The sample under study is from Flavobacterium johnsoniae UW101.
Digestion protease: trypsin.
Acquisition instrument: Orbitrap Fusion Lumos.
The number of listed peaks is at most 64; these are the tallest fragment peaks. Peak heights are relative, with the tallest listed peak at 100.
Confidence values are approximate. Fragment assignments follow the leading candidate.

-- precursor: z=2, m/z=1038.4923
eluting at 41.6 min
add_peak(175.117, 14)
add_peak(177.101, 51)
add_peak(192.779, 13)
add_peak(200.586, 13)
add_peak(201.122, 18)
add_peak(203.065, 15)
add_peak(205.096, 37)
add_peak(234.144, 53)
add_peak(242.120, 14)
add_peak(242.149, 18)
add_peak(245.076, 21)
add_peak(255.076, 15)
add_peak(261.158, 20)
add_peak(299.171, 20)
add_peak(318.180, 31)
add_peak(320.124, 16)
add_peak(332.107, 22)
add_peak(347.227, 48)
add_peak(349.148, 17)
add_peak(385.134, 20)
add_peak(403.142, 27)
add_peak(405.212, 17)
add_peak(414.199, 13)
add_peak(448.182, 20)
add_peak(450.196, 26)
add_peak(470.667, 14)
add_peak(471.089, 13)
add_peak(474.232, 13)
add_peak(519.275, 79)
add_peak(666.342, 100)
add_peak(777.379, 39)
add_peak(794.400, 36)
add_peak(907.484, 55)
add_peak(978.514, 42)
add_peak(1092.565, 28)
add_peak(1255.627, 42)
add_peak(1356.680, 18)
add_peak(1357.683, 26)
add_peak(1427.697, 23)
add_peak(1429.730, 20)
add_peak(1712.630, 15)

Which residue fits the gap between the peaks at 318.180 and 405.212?
The peaks are 87.032 apart, matching serine (S) with residue mass 87.032.

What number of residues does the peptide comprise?
Residue count: 19.

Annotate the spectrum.
  234.144 y2 +SK
  347.227 y3 +L
  519.275 y5 +GD
  666.342 y6 +F
  794.400 y7 +Q
  907.484 y8 +L
  978.514 y9 +A
  1092.565 y10 +N
  1255.627 y11 +Y
  1356.680 y12 +T
  1427.697 y13 +A
  205.096 b2 +GF
  318.180 b3 +I
  405.212 b4 +S
  777.379 y7-17
  177.101 a2
  201.122 int IS
  203.065 int SD
  242.149 int LQ
  245.076 int DE
  261.158 int FI
  299.171 int NAL
  320.124 int FGD
  332.107 int SDE
  349.148 int YNA
  403.142 int SDEA
  448.182 int QFGD
  450.196 int ATYN
  1357.683 y12 13C

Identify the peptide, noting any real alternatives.
GFISDEATYNALQFGDLSK 0.99

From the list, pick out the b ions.
b2, b3 and b4.

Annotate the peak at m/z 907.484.
The ion y8 gives the peak at m/z 907.484; it corresponds to the last 8 residues (LQFGDLSK), charge 1+.